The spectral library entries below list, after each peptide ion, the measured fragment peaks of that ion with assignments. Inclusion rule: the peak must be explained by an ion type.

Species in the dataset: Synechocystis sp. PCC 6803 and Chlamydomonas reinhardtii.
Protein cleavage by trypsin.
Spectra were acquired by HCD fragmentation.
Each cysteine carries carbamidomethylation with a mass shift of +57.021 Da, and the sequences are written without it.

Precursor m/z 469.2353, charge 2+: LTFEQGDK
120.0809 = 60 (immonium F)
129.1022 = 40 (y1-H2O)
147.1130 = 24 (y1)
187.1440 = 74 (a2)
215.1386 = 31 (b2)
319.1607 = 28 (y3)
430.1921 = 19 (y4-NH3)
447.2178 = 34 (y4)
576.2603 = 40 (y5)
723.3305 = 87 (y6)
824.3753 = 100 (y7)
Reliability: confident, 99%

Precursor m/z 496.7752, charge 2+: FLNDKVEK
120.0807 = 100 (immonium F)
129.1021 = 14 (y1-H2O)
130.0861 = 8 (y1-NH3)
147.1126 = 11 (y1)
228.1336 = 1 (int(LN))
230.0768 = 2 (int(ND))
233.1647 = 61 (a2)
244.1288 = 3 (int(DK))
258.1446 = 5 (y2-H2O)
261.1596 = 11 (b2)
276.1551 = 5 (y2)
343.1613 = 1 (int(LND))
357.2118 = 2 (y3-H2O)
358.1708 = 7 (int(NDK))
366.6980 = 4 (y6^2)
375.2251 = 5 (y3)
423.2396 = 13 (y7^2)
457.2399 = 15 (int(NDKV))
471.2549 = 2 (int(LNDK))
503.3174 = 8 (y4)
618.3439 = 9 (y5)
714.3782 = 3 (y6-H2O)
715.3605 = 10 (y6-NH3)
717.3898 = 4 (b6)
732.3863 = 66 (y6)
828.4425 = 3 (y7-NH3)
845.4705 = 24 (y7)
Reliability: confident, 99%